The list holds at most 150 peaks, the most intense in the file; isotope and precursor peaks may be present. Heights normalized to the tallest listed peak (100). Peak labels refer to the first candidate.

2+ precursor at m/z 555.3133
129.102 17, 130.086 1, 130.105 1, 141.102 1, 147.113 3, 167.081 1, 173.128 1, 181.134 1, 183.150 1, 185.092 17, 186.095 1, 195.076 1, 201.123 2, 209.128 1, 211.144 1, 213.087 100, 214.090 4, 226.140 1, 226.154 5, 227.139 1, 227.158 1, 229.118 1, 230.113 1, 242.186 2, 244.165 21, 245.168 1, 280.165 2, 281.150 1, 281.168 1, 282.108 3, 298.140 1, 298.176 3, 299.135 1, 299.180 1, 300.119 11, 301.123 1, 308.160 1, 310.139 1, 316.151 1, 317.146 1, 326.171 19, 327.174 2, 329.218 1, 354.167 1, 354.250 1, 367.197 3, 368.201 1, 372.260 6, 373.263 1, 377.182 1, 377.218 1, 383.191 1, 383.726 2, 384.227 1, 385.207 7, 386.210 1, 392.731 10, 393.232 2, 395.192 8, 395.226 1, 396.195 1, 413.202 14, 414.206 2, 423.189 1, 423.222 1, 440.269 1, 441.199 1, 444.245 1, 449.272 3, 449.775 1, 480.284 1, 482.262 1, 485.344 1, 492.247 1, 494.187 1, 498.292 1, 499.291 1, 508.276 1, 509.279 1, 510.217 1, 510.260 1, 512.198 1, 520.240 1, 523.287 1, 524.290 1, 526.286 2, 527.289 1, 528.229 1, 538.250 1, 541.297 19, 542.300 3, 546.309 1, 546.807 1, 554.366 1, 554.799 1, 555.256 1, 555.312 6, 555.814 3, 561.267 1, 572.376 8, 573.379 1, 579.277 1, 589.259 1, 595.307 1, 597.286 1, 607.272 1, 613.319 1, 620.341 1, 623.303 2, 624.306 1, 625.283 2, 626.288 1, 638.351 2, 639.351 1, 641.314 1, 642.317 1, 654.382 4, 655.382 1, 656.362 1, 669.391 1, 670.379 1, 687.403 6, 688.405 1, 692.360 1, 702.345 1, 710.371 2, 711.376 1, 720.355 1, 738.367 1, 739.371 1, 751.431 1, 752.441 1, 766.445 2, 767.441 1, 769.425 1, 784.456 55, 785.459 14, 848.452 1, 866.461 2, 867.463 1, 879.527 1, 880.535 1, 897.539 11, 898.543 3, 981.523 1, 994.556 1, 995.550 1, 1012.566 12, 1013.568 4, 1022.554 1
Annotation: y1 +K (147.113); y2 +P (244.165); y3 +K (372.260); y4 +L (485.344); y5 +S (572.376); y6 +D (687.403); y7 +P (784.456); y7²⁺ (392.731); y8 +L (897.539); y8²⁺ (449.272); y9 +D (1012.566); b2 +PD (213.087); b3 +L (326.171); b4 +P (423.222); b5 +D (538.250); b6 +S (625.283); b7 +L (738.367); b8 +K (866.461); b9²⁺ +P (482.262); y1-H2O (129.102); y1-NH3 (130.086); y2-H2O (226.154); y2-NH3 (227.139); y3-H2O (354.250); y6-H2O (669.391); y6-NH3 (670.379); y7-H2O (766.445); y7-H2O²⁺ (383.726); y8-H2O (879.527); y8-H2O²⁺ (440.269); y9-H2O (994.556); b2-H2O (195.076); b3-H2O (308.160); b5-H2O (520.240); b6-H2O (607.272); b7-H2O (720.355); b8-H2O (848.452); a2 (185.092); a3 (298.176); a4 (395.226); a6 (597.286); a7 (710.371); prec-H2O²⁺ (546.309); prec²⁺ (555.312); internal SL-CO (173.128); internal LP-CO (183.150); internal SL (201.123); internal LP (211.144); internal DL (229.118); internal LK (242.186); internal PDS-H2O (282.108); internal DSL-H2O (298.140); internal PDS (300.119); internal DSL (316.151); internal SLK (329.218); internal LPDS (413.202); internal DLPD (441.199); internal DSLK (444.245); internal PDSLK (541.297); internal PDSLKP (638.351); y1-H2O iso1 (130.105); a2 iso1 (186.095); b2 iso1 (214.090); y2-H2O iso1 (227.158); y2 iso1 (245.168); a3 iso1 (299.180); internal PDS iso1 (301.123); b3 iso1 (327.174); y3 iso1 (373.263); y7-H2O²⁺ iso1 (384.227); y7²⁺ iso1 (393.232); internal LPDS iso1 (414.206); y8²⁺ iso1 (449.775); internal PDSLK iso1 (542.300); prec-H2O²⁺ iso1 (546.807); prec²⁺ iso1 (555.814); y5 iso1 (573.379); b6 iso1 (626.288); internal PDSLKP iso1 (639.351); y6 iso1 (688.405); a7 iso1 (711.376); b7 iso1 (739.371); y7 iso1 (785.459); b8 iso1 (867.463); y8-H2O iso1 (880.535); y8 iso1 (898.543); y9 iso1 (1013.568)
Interpretation: PDLPDSLKPK
Certainty: firm, 99%
Mods: none
Elemental formula: C50H84N12O16
Error: -0.7 ppm
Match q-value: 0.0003
Observed mass: 1108.612 Da
Peptide ends: one end was not made by the enzyme
Order taken from the database: none

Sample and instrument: Cleavage enzyme: trypsin. Note that the data were acquired on Orbitrap Exploris 480 with HCD fragmentation.